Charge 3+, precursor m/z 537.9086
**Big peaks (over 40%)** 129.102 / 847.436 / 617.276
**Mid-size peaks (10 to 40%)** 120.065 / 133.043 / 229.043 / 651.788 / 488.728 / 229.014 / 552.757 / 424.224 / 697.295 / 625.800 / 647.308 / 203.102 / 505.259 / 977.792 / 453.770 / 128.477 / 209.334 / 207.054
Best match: KLRSDC(+57.02)ESQEC(+57.02)VT, probability 90%
Formula: C62H106N20O26S2 | Error: +0.7 ppm | Matched intensity: 32% | Cleavages seen: 5 of 12 | Source protein: LanC-like protein 2 (LANCL2, Q9NS86) | Location: 164-176 | Organism: Homo sapiens | Order taken from the database: K1-S8
Peaks accounted for: y1 120.065; b8²⁺ 488.728; b9²⁺ 552.757; b10²⁺ 617.276; b11²⁺ 697.295; C(cam) immonium 133.043

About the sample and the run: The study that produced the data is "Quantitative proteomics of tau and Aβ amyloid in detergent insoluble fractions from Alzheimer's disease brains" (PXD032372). Sample source (organism): Homo sapiens. Sample details: material: frontal cortex; clinical group: Alzheimer's disease. The digest was prepared with Lys-N. Note that the data were acquired on Orbitrap Eclipse with HCD fragmentation.